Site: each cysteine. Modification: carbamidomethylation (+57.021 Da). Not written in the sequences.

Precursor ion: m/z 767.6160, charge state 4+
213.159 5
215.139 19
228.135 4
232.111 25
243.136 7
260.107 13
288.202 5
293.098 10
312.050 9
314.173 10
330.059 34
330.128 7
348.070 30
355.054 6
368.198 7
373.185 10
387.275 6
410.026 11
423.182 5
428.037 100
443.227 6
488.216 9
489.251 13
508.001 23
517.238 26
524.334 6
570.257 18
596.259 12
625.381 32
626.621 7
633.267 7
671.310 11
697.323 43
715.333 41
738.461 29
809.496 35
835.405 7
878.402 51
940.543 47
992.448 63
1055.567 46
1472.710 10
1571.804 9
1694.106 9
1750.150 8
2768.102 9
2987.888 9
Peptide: RTDGSPTYNFCVVVDDWDMAITHVIR (prob. 99%)
Mods: only the fixed ones | Precursor error: +0.7 ppm | Neutral mass: 3066.435 Da | Order taken from the database: R1-D3, G4-S5, P6-T7, C11-W17, I25-R26
Identified fragments:
213.159 5 int VI
215.139 19 int IT
228.135 4 unassigned
232.111 25 int CV-CO
243.136 7 unassigned
260.107 13 int CV
288.202 5 y_2
293.098 10 unassigned
312.050 9 unassigned
314.173 10 int VVD
330.059 34 unassigned
330.128 7 int VDD
348.070 30 unassigned
355.054 6 unassigned
368.198 7 unassigned
373.185 10 b_3
387.275 6 y_3
410.026 11 unassigned
423.182 5 unassigned
428.037 100 unassigned
443.227 6 unassigned
488.216 9 b_9-NH3++
489.251 13 unassigned
508.001 23 unassigned
517.238 26 b_5
524.334 6 y_4
570.257 18 b_10++
596.259 12 unassigned
625.381 32 y_5
626.621 7 unassigned
633.267 7 unassigned
671.310 11 unassigned
697.323 43 b_7-H2O
715.333 41 b_7
738.461 29 y_6
809.496 35 y_7
835.405 7 unassigned
878.402 51 b_8
940.543 47 y_8
992.448 63 b_9
1055.567 46 y_9
1472.710 10 unassigned
1571.804 9 unassigned
1694.106 9 unassigned
1750.150 8 unassigned
2768.102 9 unassigned
2987.888 9 unassigned

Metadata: Proteins were subjected to digestion with trypsin.